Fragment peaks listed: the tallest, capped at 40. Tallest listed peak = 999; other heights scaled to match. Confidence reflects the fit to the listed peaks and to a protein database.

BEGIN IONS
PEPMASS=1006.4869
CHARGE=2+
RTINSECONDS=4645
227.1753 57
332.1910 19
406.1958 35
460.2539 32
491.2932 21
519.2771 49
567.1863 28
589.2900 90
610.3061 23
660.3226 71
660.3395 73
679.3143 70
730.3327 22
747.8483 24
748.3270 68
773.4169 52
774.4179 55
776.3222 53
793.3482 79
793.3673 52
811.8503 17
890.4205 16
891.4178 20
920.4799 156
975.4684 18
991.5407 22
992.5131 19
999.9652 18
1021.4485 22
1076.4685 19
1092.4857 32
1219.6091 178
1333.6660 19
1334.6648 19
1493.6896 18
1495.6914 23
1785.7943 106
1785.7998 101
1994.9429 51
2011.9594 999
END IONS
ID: LLYEC[Carbamidomethyl]NPMAFIAEQAGGK
Match confidence: 0.99
Modifications: carbamidomethylation on C5 | Theoretical neutral mass: 2010.9543 Da | Explained intensity: 78% | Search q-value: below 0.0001 | Taxon: Flavobacterium johnsoniae | Residues the ladder does not order: Y3-E4, A15-K18
Identified fragments: 227.1753 is b2, 332.1910 is y4, 406.1958 is internal LYE, 460.2539 is y5, 519.2771 is b4, 567.1863 is internal YEC[Carbamidomethyl]N, 589.2900 is y6, 610.3061 is y12^2, 660.3395 is y7, 679.3143 is b5, 773.4169 is y8, 776.3222 is b6-NH3, 793.3482 is b6, 890.4205 is b7, 920.4799 is y9, 1021.4485 is b8, 1092.4857 is b9, 1219.6091 is y12, 1333.6660 is y13, 1334.6648 is y13 iso1, 1493.6896 is y14, 1785.7943 is y16, 2011.9594 is precursor

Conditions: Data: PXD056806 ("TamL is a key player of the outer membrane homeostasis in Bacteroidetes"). Source species: Flavobacterium johnsoniae. Sample details: medium: CYE medium. Proteolysis was carried out with trypsin. Mass spectrometer: timsTOF Pro.